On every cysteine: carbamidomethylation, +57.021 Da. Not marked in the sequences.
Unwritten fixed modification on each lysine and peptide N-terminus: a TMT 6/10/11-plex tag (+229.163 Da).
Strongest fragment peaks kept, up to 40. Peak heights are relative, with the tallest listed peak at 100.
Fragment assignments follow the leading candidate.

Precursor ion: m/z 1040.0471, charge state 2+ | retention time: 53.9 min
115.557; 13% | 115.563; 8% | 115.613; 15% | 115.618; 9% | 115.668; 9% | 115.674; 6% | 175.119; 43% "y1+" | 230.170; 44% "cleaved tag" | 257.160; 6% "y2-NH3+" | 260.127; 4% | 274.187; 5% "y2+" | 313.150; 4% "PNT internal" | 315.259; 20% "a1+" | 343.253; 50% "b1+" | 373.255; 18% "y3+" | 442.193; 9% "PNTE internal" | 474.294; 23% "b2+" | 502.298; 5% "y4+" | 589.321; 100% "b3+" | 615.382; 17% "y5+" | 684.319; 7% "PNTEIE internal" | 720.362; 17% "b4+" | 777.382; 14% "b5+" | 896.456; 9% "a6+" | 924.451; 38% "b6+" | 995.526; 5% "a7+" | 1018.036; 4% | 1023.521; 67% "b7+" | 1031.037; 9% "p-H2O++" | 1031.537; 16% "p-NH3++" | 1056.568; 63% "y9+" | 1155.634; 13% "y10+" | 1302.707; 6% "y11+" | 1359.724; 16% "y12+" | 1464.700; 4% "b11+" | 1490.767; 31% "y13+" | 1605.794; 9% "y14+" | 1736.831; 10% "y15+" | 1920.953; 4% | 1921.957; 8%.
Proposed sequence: LMDMGFVPNTEIEVVR - 99%
Calculated monoisotopic mass: 2078.0743 Da
Error: +2.6 ppm
Share of listed intensity explained: 89%
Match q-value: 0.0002

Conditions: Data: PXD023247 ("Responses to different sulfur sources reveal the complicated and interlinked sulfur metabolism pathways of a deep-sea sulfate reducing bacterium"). Organism(s): Oceanidesulfovibrio marinus. Sample details: run type: fraction series; strain: CS1; material: cells. Enzymatic digestion was performed using trypsin. Instrument and fragmentation method: Q Exactive Plus, HCD.